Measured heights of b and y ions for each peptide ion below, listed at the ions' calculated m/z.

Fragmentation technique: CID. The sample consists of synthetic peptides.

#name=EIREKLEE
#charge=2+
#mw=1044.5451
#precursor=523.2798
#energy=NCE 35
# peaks
Mz: 458.759 | I: 100 | ion: y7++
Mz: 449.753 | I: 27 | ion: b7++
Mz: 656.373 | I: 22 | ion: b5
Mz: 324.166 | I: 16 | ion: y5++
Mz: 769.457 | I: 16 | ion: b6
Mz: 243.134 | I: 13 | ion: b2
Mz: 277.103 | I: 7 | ion: y2
Mz: 803.426 | I: 7 | ion: y6
Mz: 385.232 | I: 4 | ion: b6++
Mz: 390.187 | I: 4 | ion: y3
Mz: 399.235 | I: 4 | ion: b3
Mz: 402.217 | I: 4 | ion: y6++
Mz: 647.325 | I: 4 | ion: y5
Mz: 259.645 | I: 2 | ion: y4++
Mz: 528.278 | I: 2 | ion: b4
Mz: 898.499 | I: 2 | ion: b7

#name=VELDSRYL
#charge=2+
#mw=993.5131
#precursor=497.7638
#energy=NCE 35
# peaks
Mz: 766.409 | I: 100 | ion: y6
Mz: 229.118 | I: 52 | ion: b2
Mz: 653.325 | I: 27 | ion: y5
Mz: 432.217 | I: 14 | ion: b7++
Mz: 538.298 | I: 13 | ion: y4
Mz: 342.202 | I: 8 | ion: b3
Mz: 383.708 | I: 7 | ion: y6++
Mz: 457.229 | I: 7 | ion: b4
Mz: 700.362 | I: 7 | ion: b6
Mz: 863.426 | I: 7 | ion: b7
Mz: 295.165 | I: 5 | ion: y2
Mz: 448.230 | I: 5 | ion: y7++
Mz: 895.452 | I: 5 | ion: y7
Mz: 451.266 | I: 2 | ion: y3

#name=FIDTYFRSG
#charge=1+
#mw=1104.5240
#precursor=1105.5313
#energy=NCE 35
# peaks
Mz: 730.352 | I: 100 | ion: y6
Mz: 943.467 | I: 16 | ion: b7
Mz: 1030.499 | I: 6 | ion: b8
Mz: 845.379 | I: 4 | ion: y7
Mz: 629.304 | I: 3 | ion: y5
Mz: 640.298 | I: 2 | ion: b5
Mz: 787.366 | I: 1 | ion: b6
Mz: 958.463 | I: 1 | ion: y8

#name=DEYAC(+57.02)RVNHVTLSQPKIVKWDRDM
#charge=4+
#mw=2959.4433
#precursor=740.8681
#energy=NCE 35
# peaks
Mz: 858.959 | I: 100 | ion: y14++
Mz: 573.243 | I: 43 | ion: b9++
Mz: 908.493 | I: 22 | ion: y15++
Mz: 708.377 | I: 20 | ion: y11++
Mz: 704.362 | I: 19 | ion: b18+++
Mz: 828.098 | I: 19 | ion: y20+++
Mz: 622.777 | I: 17 | ion: b10++
Mz: 722.293 | I: 16 | ion: y5
Mz: 850.388 | I: 14 | ion: y6
Mz: 949.456 | I: 12 | ion: y7
Mz: 808.435 | I: 11 | ion: y13++
Mz: 837.389 | I: 10 | ion: b14++
Mz: 851.777 | I: 10 | ion: y21+++
Mz: 1008.420 | I: 8 | ion: b8
Mz: 673.301 | I: 7 | ion: b11++
Mz: 671.339 | I: 6 | ion: b17+++
Mz: 644.348 | I: 5 | ion: y10++
Mz: 751.893 | I: 5 | ion: y12++
Mz: 894.377 | I: 5 | ion: b7
Mz: 1062.540 | I: 5 | ion: y8
Mz: 421.186 | I: 4 | ion: y3
Mz: 651.684 | I: 4 | ion: y16+++
Mz: 689.698 | I: 4 | ion: y17+++
Mz: 847.429 | I: 4 | ion: b21+++
Mz: 977.022 | I: 4 | ion: y16++
Mz: 1056.039 | I: 4 | ion: b18++
Mz: 536.213 | I: 3 | ion: y4
Mz: 773.359 | I: 3 | ion: b13++
Mz: 774.755 | I: 3 | ion: y19+++
Mz: 899.462 | I: 3 | ion: b22+++
Mz: 1145.479 | I: 3 | ion: b9
Mz: 1287.688 | I: 3 | ion: y10
Mz: 245.077 | I: 2 | ion: b2
Mz: 408.140 | I: 2 | ion: b3
Mz: 515.909 | I: 2 | ion: b13+++
Mz: 531.774 | I: 2 | ion: y8++
Mz: 605.998 | I: 2 | ion: y15+++
Mz: 639.208 | I: 2 | ion: b5
Mz: 729.843 | I: 2 | ion: b12++
Mz: 747.060 | I: 2 | ion: b19+++
Mz: 795.309 | I: 2 | ion: b6
Mz: 633.644 | I: 1 | ion: b16+++
Mz: 937.805 | I: 1 | ion: b23+++
Mz: 1006.505 | I: 1 | ion: b17++
Mz: 1034.044 | I: 1 | ion: y17++

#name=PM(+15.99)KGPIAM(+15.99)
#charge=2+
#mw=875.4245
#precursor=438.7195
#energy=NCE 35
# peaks
Mz: 237.090 | I: 100 | ion: y2
Mz: 640.349 | I: 88 | ion: b6
Mz: 166.053 | I: 81 | ion: y1
Mz: 711.386 | I: 76 | ion: b7
Mz: 430.212 | I: 75 | ion: b4
Mz: 632.344 | I: 63 | ion: y6
Mz: 245.095 | I: 37 | ion: b2
Mz: 373.190 | I: 36 | ion: b3
Mz: 504.249 | I: 33 | ion: y5
Mz: 779.379 | I: 31 | ion: y7
Mz: 356.197 | I: 29 | ion: b7++
Mz: 320.678 | I: 14 | ion: b6++
Mz: 447.227 | I: 10 | ion: y4
Mz: 390.193 | I: 5 | ion: y7++
Mz: 350.174 | I: 4 | ion: y3
Mz: 527.265 | I: 2 | ion: b5

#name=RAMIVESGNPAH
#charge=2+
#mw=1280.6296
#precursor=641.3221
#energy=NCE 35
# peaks
Mz: 1126.567 | I: 100 | ion: b11
Mz: 958.477 | I: 70 | ion: b9
Mz: 324.167 | I: 23 | ion: y3
Mz: 700.381 | I: 20 | ion: b6
Mz: 571.338 | I: 13 | ion: b5
Mz: 582.263 | I: 12 | ion: y6
Mz: 563.787 | I: 9 | ion: b11++
Mz: 479.742 | I: 7 | ion: b9++
Mz: 528.269 | I: 6 | ion: b10++
Mz: 787.413 | I: 6 | ion: b7
Mz: 472.270 | I: 5 | ion: b4
Mz: 711.306 | I: 5 | ion: y7
Mz: 844.435 | I: 5 | ion: b8
Mz: 495.231 | I: 4 | ion: y5
Mz: 810.374 | I: 3 | ion: y8
Mz: 227.114 | I: 2 | ion: y2
Mz: 438.210 | I: 2 | ion: y4
Mz: 923.458 | I: 2 | ion: y9
Mz: 1055.530 | I: 2 | ion: b10
Mz: 1125.536 | I: 2 | ion: y11
Mz: 350.694 | I: 1 | ion: b6++
Mz: 394.210 | I: 1 | ion: b7++

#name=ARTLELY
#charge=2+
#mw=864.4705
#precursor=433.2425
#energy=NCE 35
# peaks
Mz: 684.404 | I: 100 | ion: b6
Mz: 182.081 | I: 51 | ion: y1
Mz: 424.208 | I: 30 | ion: y3
Mz: 571.320 | I: 24 | ion: b5
Mz: 295.165 | I: 19 | ion: y2
Mz: 342.706 | I: 9 | ion: b6++
Mz: 442.277 | I: 6 | ion: b4
Mz: 286.164 | I: 3 | ion: b5++
Mz: 329.193 | I: 3 | ion: b3
Mz: 228.146 | I: 2 | ion: b2
Mz: 397.724 | I: 2 | ion: y6++
Mz: 537.292 | I: 2 | ion: y4
Mz: 638.340 | I: 2 | ion: y5
Mz: 794.441 | I: 1 | ion: y6

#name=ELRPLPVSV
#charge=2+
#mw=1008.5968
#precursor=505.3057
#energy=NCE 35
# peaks
Mz: 446.766 | I: 100 | ion: b8++
Mz: 805.493 | I: 96 | ion: b7
Mz: 496.288 | I: 73 | ion: b4
Mz: 205.118 | I: 69 | ion: y2
Mz: 401.239 | I: 58 | ion: y4
Mz: 609.372 | I: 46 | ion: b5
Mz: 399.235 | I: 15 | ion: b3
Mz: 611.376 | I: 15 | ion: y6
Mz: 892.525 | I: 15 | ion: b8
Mz: 403.250 | I: 12 | ion: b7++
Mz: 440.784 | I: 12 | ion: y8++
Mz: 353.716 | I: 4 | ion: b6++

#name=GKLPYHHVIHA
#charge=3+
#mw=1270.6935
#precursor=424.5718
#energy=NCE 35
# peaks
Mz: 543.796 | I: 100 | ion: y9++
Mz: 487.254 | I: 94 | ion: y8++
Mz: 186.124 | I: 22 | ion: b2
Mz: 288.666 | I: 19 | ion: y5++
Mz: 299.208 | I: 17 | ion: b3
Mz: 576.325 | I: 11 | ion: y5
Mz: 439.266 | I: 9 | ion: y4
Mz: 227.114 | I: 8 | ion: y2
Mz: 357.196 | I: 8 | ion: y6++
Mz: 523.301 | I: 8 | ion: b9++
Mz: 348.695 | I: 7 | ion: b6++
Mz: 591.830 | I: 7 | ion: b10++
Mz: 696.383 | I: 7 | ion: b6
Mz: 340.198 | I: 6 | ion: y3
Mz: 466.759 | I: 5 | ion: b8++
Mz: 559.324 | I: 5 | ion: b5
Mz: 713.384 | I: 5 | ion: y6
Mz: 396.261 | I: 4 | ion: b4
Mz: 438.727 | I: 4 | ion: y7++
Mz: 417.224 | I: 2 | ion: b7++
Mz: 876.448 | I: 1 | ion: y7

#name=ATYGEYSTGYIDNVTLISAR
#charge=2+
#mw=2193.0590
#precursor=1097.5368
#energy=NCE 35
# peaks
Mz: 1321.711 | I: 100 | ion: y12
Mz: 988.542 | I: 82 | ion: y9
Mz: 660.404 | I: 61 | ion: y6
Mz: 1861.885 | I: 60 | ion: b17
Mz: 1509.791 | I: 57 | ion: y14
Mz: 873.515 | I: 55 | ion: y8
Mz: 1422.759 | I: 46 | ion: y13
Mz: 1534.670 | I: 35 | ion: b14
Mz: 1264.690 | I: 34 | ion: y11
Mz: 1206.531 | I: 26 | ion: b11
Mz: 1011.494 | I: 23 | ion: y18++
Mz: 1672.854 | I: 22 | ion: y15
Mz: 446.272 | I: 21 | ion: y4
Mz: 1101.626 | I: 20 | ion: y10
Mz: 1748.801 | I: 17 | ion: b16
Mz: 333.188 | I: 15 | ion: y3
Mz: 559.356 | I: 15 | ion: y5
Mz: 836.931 | I: 15 | ion: y15++
Mz: 930.384 | I: 14 | ion: b9
Mz: 711.883 | I: 13 | ion: y13++
Mz: 685.283 | I: 11 | ion: b6
Mz: 1635.717 | I: 9 | ion: b15
Mz: 759.472 | I: 8 | ion: y7
Mz: 522.219 | I: 5 | ion: b5
Mz: 1435.601 | I: 5 | ion: b13
Mz: 1948.917 | I: 5 | ion: b18
Mz: 1062.018 | I: 4 | ion: y19++
Mz: 755.399 | I: 3 | ion: y14++
Mz: 1858.918 | I: 3 | ion: y17
Mz: 393.177 | I: 2 | ion: b4
Mz: 551.317 | I: 2 | ion: y10++
Mz: 1801.897 | I: 2 | ion: y16

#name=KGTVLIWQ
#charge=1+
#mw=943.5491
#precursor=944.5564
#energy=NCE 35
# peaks
Mz: 798.487 | I: 100 | ion: b7
Mz: 612.408 | I: 89 | ion: b6
Mz: 499.324 | I: 16 | ion: b5
Mz: 816.461 | I: 7 | ion: y7
Mz: 386.240 | I: 4 | ion: b4
Mz: 333.156 | I: 3 | ion: y2
Mz: 559.324 | I: 2 | ion: y4
Mz: 287.171 | I: 1 | ion: b3
Mz: 658.392 | I: 1 | ion: y5

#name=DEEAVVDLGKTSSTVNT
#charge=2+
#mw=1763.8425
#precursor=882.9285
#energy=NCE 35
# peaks
Mz: 823.399 | I: 100 | ion: b16++
Mz: 1531.749 | I: 83 | ion: b15
Mz: 1244.600 | I: 66 | ion: b12
Mz: 766.378 | I: 61 | ion: b15++
Mz: 894.453 | I: 46 | ion: y9
Mz: 1122.564 | I: 42 | ion: y11
Mz: 871.404 | I: 37 | ion: b8
Mz: 643.293 | I: 35 | ion: b6
Mz: 837.431 | I: 35 | ion: y8
Mz: 544.225 | I: 34 | ion: b5
Mz: 928.426 | I: 31 | ion: b9
Mz: 1221.632 | I: 30 | ion: y12
Mz: 758.320 | I: 27 | ion: b7
Mz: 1157.568 | I: 25 | ion: b11
Mz: 1056.521 | I: 24 | ion: b10
Mz: 1432.680 | I: 24 | ion: b14
Mz: 709.336 | I: 23 | ion: y7
Mz: 1331.633 | I: 22 | ion: b13
Mz: 521.257 | I: 19 | ion: y5
Mz: 1007.537 | I: 18 | ion: y10
Mz: 445.157 | I: 16 | ion: b4
Mz: 622.804 | I: 12 | ion: b12++
Mz: 760.894 | I: 12 | ion: y15++
Mz: 825.415 | I: 12 | ion: y16++
Mz: 666.320 | I: 11 | ion: b13++
Mz: 608.289 | I: 10 | ion: y6
Mz: 504.272 | I: 8 | ion: y10++
Mz: 716.844 | I: 8 | ion: b14++
Mz: 434.225 | I: 6 | ion: y4
Mz: 1320.701 | I: 6 | ion: y13
Mz: 333.177 | I: 5 | ion: y3
Mz: 374.119 | I: 5 | ion: b3
Mz: 528.764 | I: 5 | ion: b10++
Mz: 696.372 | I: 5 | ion: y14++
Mz: 1520.780 | I: 5 | ion: y15
Mz: 579.288 | I: 4 | ion: b11++
Mz: 611.320 | I: 4 | ion: y12++
Mz: 419.219 | I: 2 | ion: y8++
Mz: 1391.738 | I: 2 | ion: y14
Mz: 447.730 | I: 1 | ion: y9++
Mz: 561.786 | I: 1 | ion: y11++

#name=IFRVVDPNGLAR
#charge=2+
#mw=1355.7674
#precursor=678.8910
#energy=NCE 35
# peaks
Mz: 627.357 | I: 100 | ion: y6
Mz: 730.425 | I: 94 | ion: b6
Mz: 615.398 | I: 3 | ion: b5
Mz: 940.521 | I: 3 | ion: y9
Mz: 417.261 | I: 2 | ion: b3
Mz: 841.453 | I: 2 | ion: y8
Mz: 1182.663 | I: 2 | ion: b11
Mz: 548.815 | I: 1 | ion: y10++
Mz: 591.835 | I: 1 | ion: b11++
Mz: 742.384 | I: 1 | ion: y7
Mz: 941.520 | I: 1 | ion: b8